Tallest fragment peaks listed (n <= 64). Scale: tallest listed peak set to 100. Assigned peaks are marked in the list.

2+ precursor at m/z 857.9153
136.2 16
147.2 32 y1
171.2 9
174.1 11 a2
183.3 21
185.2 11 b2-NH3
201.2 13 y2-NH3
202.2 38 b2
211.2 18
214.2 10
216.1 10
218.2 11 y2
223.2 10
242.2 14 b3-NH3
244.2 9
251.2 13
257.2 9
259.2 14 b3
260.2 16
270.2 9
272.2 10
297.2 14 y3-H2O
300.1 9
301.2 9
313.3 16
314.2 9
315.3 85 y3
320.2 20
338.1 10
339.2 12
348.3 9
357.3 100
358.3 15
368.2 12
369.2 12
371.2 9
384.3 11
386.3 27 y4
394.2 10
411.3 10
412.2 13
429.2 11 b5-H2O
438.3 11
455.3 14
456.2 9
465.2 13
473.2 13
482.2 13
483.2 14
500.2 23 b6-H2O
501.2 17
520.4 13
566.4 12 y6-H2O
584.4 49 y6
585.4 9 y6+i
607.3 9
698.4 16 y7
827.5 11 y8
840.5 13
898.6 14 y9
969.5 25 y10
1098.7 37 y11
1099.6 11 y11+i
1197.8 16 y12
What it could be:
* NSGSTAVEAAENPTAPAK, 99%
Calculated mass: 1713.8170 Da; Error: -0.5 ppm; Explained intensity: 46%; Bond coverage: 13 of 17; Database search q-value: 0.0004; Source protein: Histone H1 (725238, A0A7M7GF69); Position in protein: 6-23; Precursor neutral mass: 1713.816 Da

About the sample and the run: Sample species: Apis mellifera. The sample: material: hemocytes; extract: cell-surface tryptic shaving peptides. The protease here was trypsin. Fragmentation: HCD; instrument: Orbitrap Exploris 240. The fragment scans are low resolution (about ±0.5 m/z).